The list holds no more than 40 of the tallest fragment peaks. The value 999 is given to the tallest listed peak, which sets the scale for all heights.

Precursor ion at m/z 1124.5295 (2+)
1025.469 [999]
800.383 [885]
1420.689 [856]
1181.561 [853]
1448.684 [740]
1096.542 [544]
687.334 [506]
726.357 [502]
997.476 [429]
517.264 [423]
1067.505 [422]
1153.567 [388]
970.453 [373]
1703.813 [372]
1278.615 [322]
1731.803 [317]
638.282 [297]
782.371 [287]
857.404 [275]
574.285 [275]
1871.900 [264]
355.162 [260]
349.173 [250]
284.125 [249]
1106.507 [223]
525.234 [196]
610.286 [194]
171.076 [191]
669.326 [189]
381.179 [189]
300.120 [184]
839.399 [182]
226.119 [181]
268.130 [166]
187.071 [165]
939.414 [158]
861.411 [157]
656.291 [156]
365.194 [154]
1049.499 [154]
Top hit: GETGPAGRP[+15.9949]GEVGPP[+15.9949]GP[+15.9949]P[+15.9949]GP[+15.9949]AGEK
Estimated confidence: toss-up
Precursor neutral mass: 2247.044 Da
Ion assignments:
b11	1025.469
y8	800.383
a16	1420.689
b13	1181.561
b16	1448.684
y7	687.334
b8	726.357
a11	997.476
y5	517.264
y11	1067.505
a13	1153.567
y10	970.453
a19	1703.813
b14	1278.615
b19	1731.803
y8-H2O	782.371
y9	857.404
y6	574.285
int(P[+15.9949]GP[+15.9949]A)	355.162
int(P[+15.9949]GP[+15.9949])	284.125
int(P[+15.9949]P[+15.9949]GP[+15.9949]AG)	525.234
int(P[+15.9949]G)	171.076
y7-H2O	669.326
int(PP[+15.9949]GP[+15.9949])	381.179
int(P[+15.9949]GE)	300.120
b9	839.399
int(GPA)	226.119
int(GPP[+15.9949])	268.130
b2	187.071
y11-H2O	1049.499

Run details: Origin (species): Homo sapiens. Decellularized scaffolds homogenized, reduced, alkylated, PNGase F and trypsin digested, C18 stage-tip desalted; nanoLC 90 min gradient, Orbitrap Fusion Lumos, HCD data-dependent acquisition, label-free. The sample: material: decellularized lung tissue. Protein cleavage by trypsin. MS instrument: Orbitrap Fusion Lumos | fragmentation: HCD.